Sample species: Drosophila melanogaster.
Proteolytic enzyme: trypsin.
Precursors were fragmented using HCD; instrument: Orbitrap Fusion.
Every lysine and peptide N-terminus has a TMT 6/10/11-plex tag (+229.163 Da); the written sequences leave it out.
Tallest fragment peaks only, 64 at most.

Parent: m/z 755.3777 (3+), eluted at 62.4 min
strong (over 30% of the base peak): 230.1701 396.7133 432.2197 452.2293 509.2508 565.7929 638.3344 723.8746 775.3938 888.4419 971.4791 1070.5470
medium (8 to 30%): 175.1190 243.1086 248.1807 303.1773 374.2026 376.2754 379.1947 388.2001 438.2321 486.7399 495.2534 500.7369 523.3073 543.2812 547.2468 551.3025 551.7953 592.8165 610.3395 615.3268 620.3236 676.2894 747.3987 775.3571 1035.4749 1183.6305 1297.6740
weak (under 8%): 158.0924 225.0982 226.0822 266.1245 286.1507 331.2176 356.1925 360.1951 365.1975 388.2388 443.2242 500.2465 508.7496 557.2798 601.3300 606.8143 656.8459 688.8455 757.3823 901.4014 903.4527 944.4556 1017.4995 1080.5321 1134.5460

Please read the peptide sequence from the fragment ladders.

The precursor appears at m/z 755.3777 with charge 3+; its neutral mass is 2263.111 Da.

Stepping through the y ions from the C-terminus, beginning from water plus a proton (19.018):
y1 175.1190: +156.1012 = R
y2 303.1773: +128.0583 = Q
y3 432.2197: +129.0424 = E
y4 547.2468: +115.0271 = D
y5 676.2894: +129.0426 = E
y6 775.3571: +99.0677 = V
y7 888.4419: +113.0848 = L/I
y8 1035.4749: +147.0330 = M(+15.99)
y9 1134.5460: +99.0711 = V
The whole peptide (MH+) lies 1129.57 above the last y ion, matching a stretch of undetermined residues

Beginning at a proton (1.007), read the b ions from the N-terminus:
b1 331.2176: +330.2103 = T with the terminal +229.16
b2 388.2388: +57.0212 = G
b3 551.3025: +163.0637 = Y
b4 638.3344: +87.0319 = S
b5 775.3938: +137.0594 = H
b6 903.4527: +128.0589 = Q
b7 1017.4995: +114.0468 = N

From b 1017.4995, y 1134.5460 and the neutral mass: 113.08 = L/I

The assignment is TGYSHQNLVM[+15.9949]LVEDEQR, and calculation gives its mass as 2263.111 Da. The masses do not tell L from I, so that choice is not read from the ladders.

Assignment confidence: 0.99
Fragment annotation:
y_1	175.1190
y_2	303.1773
y_3	432.2197
y_4	547.2468
y_5	676.2894
y_6	775.3571
y_7	888.4419
y_8	1035.4749
y_9	1134.5460
b_1	331.2176
b_2	388.2388
b_3	551.3025
b_4	638.3344
b_5	775.3938
b_5(2+)	388.2001
b_6	903.4527
b_6(2+)	452.2293
b_7	1017.4995
b_7(2+)	509.2508
b_8(2+)	565.7929
b_9(2+)	615.3268
b_10(2+)	688.8455
y_1-NH3	158.0924
y_2-NH3	286.1507
y_8-CH4SO	971.4791
y_9-CH4SO	1070.5470
y_10-CH4SO	1183.6305
y_11-CH4SO	1297.6740
b_4-H2O	620.3236
b_5-H2O	757.3823
b_5-H2O(2+)	379.1947
b_6-H2O(2+)	443.2242
b_7-H2O(2+)	500.2465
b_7-NH3(2+)	500.7369
b_8-NH3(2+)	557.2798
b_9-NH3(2+)	606.8143
a_3	523.3073
a_4	610.3395
a_5	747.3987
int. SH	225.0982
int. QN	243.1086
int. HQ	266.1245
int. QNL	356.1925
int. LVM[+15.9949]	360.1951
whole tag	230.1701